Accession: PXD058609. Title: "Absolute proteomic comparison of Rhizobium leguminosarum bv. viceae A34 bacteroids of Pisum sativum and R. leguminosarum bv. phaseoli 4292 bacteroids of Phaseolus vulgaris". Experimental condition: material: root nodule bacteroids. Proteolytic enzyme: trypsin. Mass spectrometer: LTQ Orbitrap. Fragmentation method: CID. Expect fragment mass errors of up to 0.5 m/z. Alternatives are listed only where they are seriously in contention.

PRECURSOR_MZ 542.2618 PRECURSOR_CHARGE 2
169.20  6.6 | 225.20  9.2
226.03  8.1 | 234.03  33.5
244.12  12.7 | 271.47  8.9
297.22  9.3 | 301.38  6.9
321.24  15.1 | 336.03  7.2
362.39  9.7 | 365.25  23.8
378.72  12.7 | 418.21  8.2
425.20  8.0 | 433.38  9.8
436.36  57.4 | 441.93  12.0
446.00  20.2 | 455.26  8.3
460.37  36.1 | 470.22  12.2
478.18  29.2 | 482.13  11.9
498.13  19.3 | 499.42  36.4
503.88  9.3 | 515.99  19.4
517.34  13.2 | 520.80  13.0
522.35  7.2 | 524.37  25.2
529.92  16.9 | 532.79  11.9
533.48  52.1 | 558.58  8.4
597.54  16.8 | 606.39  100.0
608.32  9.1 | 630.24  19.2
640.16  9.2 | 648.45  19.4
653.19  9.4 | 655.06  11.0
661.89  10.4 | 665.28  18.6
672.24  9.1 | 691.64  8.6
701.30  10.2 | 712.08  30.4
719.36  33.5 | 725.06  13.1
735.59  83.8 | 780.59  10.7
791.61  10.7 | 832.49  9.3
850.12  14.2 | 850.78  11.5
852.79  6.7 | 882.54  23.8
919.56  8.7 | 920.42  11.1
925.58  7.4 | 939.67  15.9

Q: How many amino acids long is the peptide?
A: Residue count: 11.

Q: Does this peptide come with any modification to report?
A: No reportable modification.

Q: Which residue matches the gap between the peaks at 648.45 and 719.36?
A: The residue matching the gap of 70.91 is alanine (A), residue mass 71.04.

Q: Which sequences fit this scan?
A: SGGFEGLAMSK
Estimated confidence: almost certain, 99%

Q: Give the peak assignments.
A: y2 at 234.03; y3 at 365.25; y4 at 436.36; y6 at 606.39; y7 at 735.59; y8 at 882.54; y8++ at 441.93; y9 at 939.67; b5 at 478.18; b7 at 648.45; b8 at 719.36; b5-H2O at 460.37; b6-H2O at 517.34; b8-H2O at 701.30; b9-H2O at 832.49; b10-H2O at 919.56; a4 at 321.24; precursor-H2O++ at 533.48